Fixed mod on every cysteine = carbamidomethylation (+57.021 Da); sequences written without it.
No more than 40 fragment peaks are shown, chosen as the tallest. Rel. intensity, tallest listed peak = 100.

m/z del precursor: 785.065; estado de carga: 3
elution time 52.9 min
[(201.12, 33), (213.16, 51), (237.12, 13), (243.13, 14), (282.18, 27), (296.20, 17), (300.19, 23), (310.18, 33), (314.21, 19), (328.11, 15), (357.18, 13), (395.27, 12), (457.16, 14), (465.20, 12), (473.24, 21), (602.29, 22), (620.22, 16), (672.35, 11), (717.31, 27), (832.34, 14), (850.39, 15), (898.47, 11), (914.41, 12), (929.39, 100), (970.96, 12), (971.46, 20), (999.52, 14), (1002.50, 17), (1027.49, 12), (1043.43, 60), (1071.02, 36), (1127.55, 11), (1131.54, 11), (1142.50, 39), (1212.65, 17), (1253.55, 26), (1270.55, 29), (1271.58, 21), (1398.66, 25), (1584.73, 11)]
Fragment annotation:
- 310.18: y2
- 473.24: y3
- 237.12: y3++
- 602.29: y4
- 717.31: y5
- 832.34: y6
- 929.39: y7
- 465.20: y7++
- 1043.43: y8
- 1142.50: y9
- 1270.55: y10
- 1398.66: y11
- 1584.73: y12
- 914.41: y14++
- 970.96: y15++
- 1027.49: y16++
- 1071.02: y17++
- 1127.55: y18++
- 213.16: b2
- 300.19: b3
- 1253.55: y10-NH3
- 282.18: b3-H2O
- 395.27: b4-H2O
- 201.12: internal-LS
- 243.13: internal-LE
- 296.20: internal-LSL-H2O
- 314.21: internal-LSL
- 328.11: internal-PDD
- 357.18: internal-LEN
- 457.16: internal-PDDE
- 620.22: internal-PDDEY
- 971.46: y15++ isotope
ID: VLSLLENWKQVNPDDEYYK - 0.99
Calculated monoisotopic mass: 2352.1638 Da; Intensity explained: 87%; Bond coverage: 16 of 18; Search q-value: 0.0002; Residues whose order the peaks leave open: E6-N7, Y18-K19

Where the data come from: The sample originates from Galleria mellonella. Sample conditions: material: saliva; time: larva; medium: beeswax. The protein sample was treated with trypsin for digestion. The spectra were recorded on Q Exactive HF.